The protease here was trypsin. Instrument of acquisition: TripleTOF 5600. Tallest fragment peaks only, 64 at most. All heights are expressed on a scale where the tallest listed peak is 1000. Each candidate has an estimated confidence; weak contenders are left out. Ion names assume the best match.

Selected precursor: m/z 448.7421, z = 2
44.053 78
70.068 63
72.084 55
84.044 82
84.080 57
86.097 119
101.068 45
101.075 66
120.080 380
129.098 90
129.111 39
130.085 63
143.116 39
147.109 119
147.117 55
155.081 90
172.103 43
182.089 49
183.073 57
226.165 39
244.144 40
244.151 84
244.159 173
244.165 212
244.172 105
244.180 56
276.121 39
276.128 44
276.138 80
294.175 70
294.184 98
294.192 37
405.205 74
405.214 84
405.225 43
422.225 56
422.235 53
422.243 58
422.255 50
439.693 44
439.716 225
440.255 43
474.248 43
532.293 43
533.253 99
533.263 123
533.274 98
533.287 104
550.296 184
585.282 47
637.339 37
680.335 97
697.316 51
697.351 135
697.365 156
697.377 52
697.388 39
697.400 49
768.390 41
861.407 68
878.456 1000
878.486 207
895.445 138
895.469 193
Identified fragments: 147.109: y_1+, 294.184: y_2+, 422.243: y_3+, 550.296: y_4+, 697.365: y_5+, 768.390: y_6+, 130.085: y_1-NH3+, 405.214: y_3-NH3+, 532.293: y_4-H2O+, 533.274: y_4-NH3+, 680.335: y_5-NH3+, 182.089: b_2-H2O+, 183.073: b_2-NH3+, 585.282: b_5-H2O+, 101.068: a_1+, 172.103: a_2+, 439.716: parent-H2O++, 84.044: imm(Q-NH3), 84.080: imm(K-NH3), 120.080: imm(F)
Putative peptide: QAFQQFK (secure, 99%)
PTMs: none | Elemental formula: C42H61N11O11 | Calculated monoisotopic mass: 895.4552 Da | Error: +16.1 ppm | Intensity explained: 32% | Bonds covered: 6 of 6 | Protein: B3/4 domain protein (Lreu_1756, A5VMC1) | Protein's organism: Limosilactobacillus reuteri | Neutral mass: 895.470 Da